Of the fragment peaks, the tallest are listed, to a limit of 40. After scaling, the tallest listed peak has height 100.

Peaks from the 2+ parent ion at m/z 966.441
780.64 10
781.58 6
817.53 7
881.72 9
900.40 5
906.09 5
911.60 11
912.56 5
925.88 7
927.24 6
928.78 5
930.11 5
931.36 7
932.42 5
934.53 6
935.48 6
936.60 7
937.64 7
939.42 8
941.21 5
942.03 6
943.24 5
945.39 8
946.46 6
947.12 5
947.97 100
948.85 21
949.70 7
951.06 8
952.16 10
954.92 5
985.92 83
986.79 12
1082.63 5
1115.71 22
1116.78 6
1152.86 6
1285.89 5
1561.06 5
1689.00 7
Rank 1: AVAEEM[Oxidation]GLGFMGM[Oxidation]GFQPK
ID confidence: likely
Other possibilities: AVAEEM[Oxidation]GLGFM[Oxidation]GMGFQPK (long shot)
Peak assignments, taking the likeliest candidate:
780.64	y7
911.60	y8
1115.71	y10
1285.89	y12
881.72	y16^2
931.36	y17^2
817.53	b8
1152.86	b11
1689.00	b16
912.56	y8+i
1116.78	y10+i

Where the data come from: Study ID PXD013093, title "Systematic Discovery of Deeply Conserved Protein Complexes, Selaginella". The sample under study is from Selaginella moellendorffii. Sample details: run type: fraction series; material: green tissue; extract: native protein extract, size exclusion chromatography; fraction: SEC fraction 26. Enzyme used for proteolysis: trypsin. Spectra from Orbitrap Fusion Lumos. Fragment masses are of low resolution, good to about 0.5 m/z.